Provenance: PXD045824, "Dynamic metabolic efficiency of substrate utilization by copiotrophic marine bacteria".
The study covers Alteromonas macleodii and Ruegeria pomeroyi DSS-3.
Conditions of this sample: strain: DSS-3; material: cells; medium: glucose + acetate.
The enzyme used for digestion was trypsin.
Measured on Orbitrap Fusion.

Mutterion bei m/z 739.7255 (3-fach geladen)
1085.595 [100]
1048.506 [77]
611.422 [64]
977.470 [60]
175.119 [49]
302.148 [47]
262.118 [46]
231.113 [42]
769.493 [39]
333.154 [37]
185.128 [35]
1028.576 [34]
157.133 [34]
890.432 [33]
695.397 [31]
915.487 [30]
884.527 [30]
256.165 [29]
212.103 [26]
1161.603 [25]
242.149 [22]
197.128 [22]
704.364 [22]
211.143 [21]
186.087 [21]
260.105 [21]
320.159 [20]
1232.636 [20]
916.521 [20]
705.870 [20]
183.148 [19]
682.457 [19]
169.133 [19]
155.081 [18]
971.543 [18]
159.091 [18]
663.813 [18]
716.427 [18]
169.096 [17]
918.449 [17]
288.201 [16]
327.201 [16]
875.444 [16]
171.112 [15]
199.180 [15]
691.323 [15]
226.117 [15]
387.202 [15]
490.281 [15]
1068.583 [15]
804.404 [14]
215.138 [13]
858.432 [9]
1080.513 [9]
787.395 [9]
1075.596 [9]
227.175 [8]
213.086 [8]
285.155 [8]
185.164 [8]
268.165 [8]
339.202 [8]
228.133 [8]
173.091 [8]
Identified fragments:
y(11)	1085.60
y(5)	611.42
y(1)	175.12
b(2)	262.12
y(7)	769.49
b(3)	333.15
y(10)	1028.58
y(8)	884.53
int(LAA)	256.17
int(AGL)	242.15
int(MAG)	260.11
y(6)	682.46
y(9)	971.54
y(2)	288.20
b(9)	875.44
b(7)	691.32
b(8)	804.40
int(NAV)	285.16
Leading candidate: FNAVMAGLAASVGGSDSAPLLLR, very high
Theoretical neutral mass: 2216.1623 Da
Matched intensity: 38%
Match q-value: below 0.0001
Source protein: ATP synthase gamma chain (atpG, Q5LNP0)
Protein's organism: Ruegeria pomeroyi
Precursor neutral mass: 2216.155 Da